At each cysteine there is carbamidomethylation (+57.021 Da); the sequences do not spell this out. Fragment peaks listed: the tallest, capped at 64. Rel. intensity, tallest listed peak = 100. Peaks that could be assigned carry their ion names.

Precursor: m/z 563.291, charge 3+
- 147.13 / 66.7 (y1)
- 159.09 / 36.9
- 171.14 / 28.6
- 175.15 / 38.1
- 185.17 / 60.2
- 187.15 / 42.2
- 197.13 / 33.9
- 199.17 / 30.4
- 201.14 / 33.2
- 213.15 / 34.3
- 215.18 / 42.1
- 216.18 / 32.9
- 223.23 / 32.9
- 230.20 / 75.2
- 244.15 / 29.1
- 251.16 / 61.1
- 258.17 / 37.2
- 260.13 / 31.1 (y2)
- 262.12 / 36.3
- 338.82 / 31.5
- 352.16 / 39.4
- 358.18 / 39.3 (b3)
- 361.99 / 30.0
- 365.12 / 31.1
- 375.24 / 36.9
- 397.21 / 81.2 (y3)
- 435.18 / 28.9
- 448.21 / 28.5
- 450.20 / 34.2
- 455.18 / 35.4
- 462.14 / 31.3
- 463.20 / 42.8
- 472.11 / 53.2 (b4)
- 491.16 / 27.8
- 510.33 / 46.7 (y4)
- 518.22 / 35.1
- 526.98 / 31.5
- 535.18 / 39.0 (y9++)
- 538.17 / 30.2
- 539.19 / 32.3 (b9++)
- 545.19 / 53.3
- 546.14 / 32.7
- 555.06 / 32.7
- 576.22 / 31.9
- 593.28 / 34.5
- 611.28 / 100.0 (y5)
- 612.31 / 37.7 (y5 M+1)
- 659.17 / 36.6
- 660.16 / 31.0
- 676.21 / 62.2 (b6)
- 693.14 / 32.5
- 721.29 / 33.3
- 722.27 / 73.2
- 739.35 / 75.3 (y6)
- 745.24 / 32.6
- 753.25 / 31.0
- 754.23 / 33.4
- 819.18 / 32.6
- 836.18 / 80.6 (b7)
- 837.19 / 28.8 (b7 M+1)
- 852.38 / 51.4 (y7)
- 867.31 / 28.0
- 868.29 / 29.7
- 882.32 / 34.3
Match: KNDNFGCLQTIHLK, 99%
Monoisotopic mass: 1686.8512 Da
Matched intensity: 32%
Cleavages seen: 11 of 13
Neutral mass: 1686.851 Da
Order not fixed by the main ion series: K1-D3

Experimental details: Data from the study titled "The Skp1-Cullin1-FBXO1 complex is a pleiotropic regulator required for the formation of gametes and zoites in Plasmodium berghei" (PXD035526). Sample from Plasmodium berghei anka. The sample: strain: ANKA; extract: anti-HA co-immunoprecipitation. Fragment m/z values are accurate only to about 0.5.